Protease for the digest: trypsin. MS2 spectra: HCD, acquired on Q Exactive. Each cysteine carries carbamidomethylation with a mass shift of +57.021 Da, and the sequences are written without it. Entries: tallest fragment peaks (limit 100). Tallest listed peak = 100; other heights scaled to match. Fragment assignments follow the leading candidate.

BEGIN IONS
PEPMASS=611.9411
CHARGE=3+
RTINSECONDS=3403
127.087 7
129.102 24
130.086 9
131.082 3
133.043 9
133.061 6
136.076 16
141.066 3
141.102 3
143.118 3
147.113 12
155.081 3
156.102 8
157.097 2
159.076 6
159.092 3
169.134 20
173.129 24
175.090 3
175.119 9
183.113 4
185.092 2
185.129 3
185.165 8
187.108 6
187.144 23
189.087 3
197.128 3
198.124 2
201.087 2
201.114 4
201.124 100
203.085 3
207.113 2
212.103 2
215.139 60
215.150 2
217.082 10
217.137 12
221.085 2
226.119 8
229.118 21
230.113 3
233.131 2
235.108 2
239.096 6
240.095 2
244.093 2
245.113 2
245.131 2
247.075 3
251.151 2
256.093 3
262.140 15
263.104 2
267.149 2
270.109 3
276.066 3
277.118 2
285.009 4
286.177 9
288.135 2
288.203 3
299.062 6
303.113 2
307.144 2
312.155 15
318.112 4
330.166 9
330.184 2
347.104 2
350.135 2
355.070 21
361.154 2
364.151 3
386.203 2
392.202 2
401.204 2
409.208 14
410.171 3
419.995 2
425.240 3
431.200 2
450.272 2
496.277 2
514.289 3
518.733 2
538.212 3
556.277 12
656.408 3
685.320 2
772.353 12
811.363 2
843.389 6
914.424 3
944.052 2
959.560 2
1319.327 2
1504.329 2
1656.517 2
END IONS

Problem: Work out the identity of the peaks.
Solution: 147.11 y1 +K; 262.14 y2 +D; 409.21 y3 +F; 556.28 y4 +F; 685.32 y5 +E; 772.35 y6 +S; 843.39 y7 +A; 914.42 y8 +A; 229.12 b2 +DI; 330.17 b3 +T; 514.29 b5 +LA; 129.10 y1-H2O; 130.09 y1-NH3; 245.11 y2-NH3; 312.16 b3-H2O; 425.24 b4-H2O; 496.28 b5-H2O; 201.12 a2; 212.10 int. AAS-H2O; 230.11 int. AAS; 286.18 int. TLA; 303.11 int. CAA; 318.11 int. AMD; 347.10 int. DCA; 364.15 int. SEF; 410.17 int. FFD; 133.04 imm(C(cam))

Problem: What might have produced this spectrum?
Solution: DITLAMDCAASEFFDK, confident

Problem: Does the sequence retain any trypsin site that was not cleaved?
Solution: Zero.

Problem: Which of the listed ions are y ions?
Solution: y1, y2, y3, y4, y5, y6, y7 and y8.